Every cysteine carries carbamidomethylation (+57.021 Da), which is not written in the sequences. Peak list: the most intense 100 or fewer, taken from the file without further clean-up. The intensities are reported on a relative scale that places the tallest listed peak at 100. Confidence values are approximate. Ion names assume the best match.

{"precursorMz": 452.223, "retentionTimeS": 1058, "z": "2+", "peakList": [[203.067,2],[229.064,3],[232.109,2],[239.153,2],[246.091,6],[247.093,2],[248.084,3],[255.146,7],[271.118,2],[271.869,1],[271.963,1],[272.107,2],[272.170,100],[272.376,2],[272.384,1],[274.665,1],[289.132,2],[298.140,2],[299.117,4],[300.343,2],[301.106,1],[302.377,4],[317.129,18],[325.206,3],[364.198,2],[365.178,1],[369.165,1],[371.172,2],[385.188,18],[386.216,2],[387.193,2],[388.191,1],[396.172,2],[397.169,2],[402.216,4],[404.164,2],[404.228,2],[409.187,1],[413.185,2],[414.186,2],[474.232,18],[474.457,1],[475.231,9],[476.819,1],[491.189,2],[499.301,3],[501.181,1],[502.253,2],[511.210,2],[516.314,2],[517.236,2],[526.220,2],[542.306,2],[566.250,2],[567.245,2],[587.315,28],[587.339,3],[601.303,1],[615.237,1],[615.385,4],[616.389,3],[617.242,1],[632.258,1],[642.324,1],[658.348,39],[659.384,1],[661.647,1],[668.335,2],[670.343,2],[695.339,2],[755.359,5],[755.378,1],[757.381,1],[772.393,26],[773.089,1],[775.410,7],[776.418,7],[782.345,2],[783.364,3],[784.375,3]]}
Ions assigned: 272.170 = y2 +PR, 387.193 = y3 +D, 474.232 = y4 +S, 587.315 = y5 +L, 658.348 = y6 +A, 772.393 = y7 +N, 246.091 = b2 +MN, 317.129 = b3 +A, 517.236 = b5 +LS, 632.258 = b6 +D, 255.146 = y2-NH3, 755.359 = y7-NH3, 229.064 = b2-NH3, 299.117 = b3-H2O, 413.185 = b4-NH3, 615.237 = b6-NH3, 289.132 = a3, 203.067 = internal SD, 247.093 = b2 M+1, 475.231 = y4 M+1
Peptide candidates:
1. MNALSDPR, confident, 99%
Monoisotopic mass: 902.4280 Da | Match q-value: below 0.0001 | Source protein: RagB/SusD domain protein (Fjoh_0404, A5FMX2) | Neutral mass: 902.431 Da | Order taken from the database: P7-R8

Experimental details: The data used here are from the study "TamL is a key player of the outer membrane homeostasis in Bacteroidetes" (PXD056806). Organism: Flavobacterium johnsoniae. Recorded for this sample: medium: CYE medium. The proteins underwent trypsin digestion. Source instrument: timsTOF Pro.